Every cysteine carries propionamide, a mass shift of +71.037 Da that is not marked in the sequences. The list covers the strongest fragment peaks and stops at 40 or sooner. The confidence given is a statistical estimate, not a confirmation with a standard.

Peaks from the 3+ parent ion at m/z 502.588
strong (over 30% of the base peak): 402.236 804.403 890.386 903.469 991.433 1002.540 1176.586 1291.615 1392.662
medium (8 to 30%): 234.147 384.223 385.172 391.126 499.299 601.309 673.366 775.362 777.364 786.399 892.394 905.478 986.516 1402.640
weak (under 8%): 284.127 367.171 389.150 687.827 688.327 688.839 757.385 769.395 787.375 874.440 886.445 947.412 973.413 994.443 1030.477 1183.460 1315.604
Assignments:
234.147 y2
284.127 internal-DPA
384.223 y4-H2O
389.150 internal-DCV
391.126 internal-TDC
402.236 y4
673.366 y6
687.827 y12-H2O++
688.327 y12-NH3++
786.399 y7-H2O
787.375 y7-NH3
804.403 y7
886.445 y8-NH3
903.469 y8
1002.540 y9
1176.586 y10
1291.615 y11
1392.662 y12
Leading candidate: LTDCVVMRDPASK
Certainty: 0.99
Monoisotopic mass: 1504.7378 Da; Backbone bonds with an ion: 9 of 12; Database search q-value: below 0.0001; Organism: Homo sapiens; Observed mass: 1504.742 Da; Residues whose order the peaks leave open: R8-D9, P10-A11, S12-K13

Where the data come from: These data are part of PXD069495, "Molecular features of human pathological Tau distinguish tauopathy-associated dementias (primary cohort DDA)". The origin of the sample is Homo sapiens. Experimental condition: material: cerebral cortex; clinical group: Alzheimer disease; extract: sarkosyl-insoluble fraction. Protease used: trypsin. The instrument used was timsTOF Pro.